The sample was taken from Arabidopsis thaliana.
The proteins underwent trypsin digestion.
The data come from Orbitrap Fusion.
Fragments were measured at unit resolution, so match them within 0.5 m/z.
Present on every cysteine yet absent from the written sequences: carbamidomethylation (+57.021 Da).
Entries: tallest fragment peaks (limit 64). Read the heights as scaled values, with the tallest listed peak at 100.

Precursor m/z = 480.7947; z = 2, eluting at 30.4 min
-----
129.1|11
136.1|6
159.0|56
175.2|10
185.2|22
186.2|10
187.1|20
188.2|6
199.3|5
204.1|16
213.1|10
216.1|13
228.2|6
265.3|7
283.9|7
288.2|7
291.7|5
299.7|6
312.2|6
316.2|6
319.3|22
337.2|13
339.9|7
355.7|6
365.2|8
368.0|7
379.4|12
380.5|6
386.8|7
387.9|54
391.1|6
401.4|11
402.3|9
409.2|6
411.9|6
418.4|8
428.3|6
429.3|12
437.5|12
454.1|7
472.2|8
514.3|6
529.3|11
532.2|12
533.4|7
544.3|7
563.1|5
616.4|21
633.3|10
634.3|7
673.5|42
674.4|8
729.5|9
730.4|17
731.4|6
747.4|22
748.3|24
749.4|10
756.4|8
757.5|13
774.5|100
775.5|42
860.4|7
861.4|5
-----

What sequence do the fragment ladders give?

For precursor m/z 480.7947 and charge 2+: neutral mass 959.575 Da.

y ladder as read from the C-terminus, with water plus a proton (19.018) as the base:
y1 175.2: +156.2 = R
y3 401.4: +226.2 = a gap, perhaps E + P, or L/I + L/I
y4 529.3: +127.9 = K/Q
y5 616.4: +87.1 = S
y6 673.5: +57.1 = G
y7 774.5: +101.0 = T
The last y ion falls 186.1 short of MH+, which corresponds to a gap, perhaps W, or A + D, or E + G, or S + V

What the steps support is <gap 186.1>TGS(K/Q)<gap 226.2>R; they leave the rest open.

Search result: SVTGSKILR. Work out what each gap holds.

186.1: SV, 186.100 by calculation
226.2: IL, 226.168 by calculation
Its calculated mass is 959.576 Da, and the precursor gives 959.575.

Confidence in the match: very high, 99%
Matched peaks: 159.0 (a2); 175.2 (y1); 187.1 (b2); 265.3 (y4^2+); 337.2 (y6^2+ or b7^2+); 387.9 (y7^2+); 401.4 (y3); 437.5 (y8^2+); 529.3 (y4); 616.4 (y5); 673.5 (y6); 674.4 (y6 isotope); 757.5 (y7-NH3); 774.5 (y7); 775.5 (y7 isotope)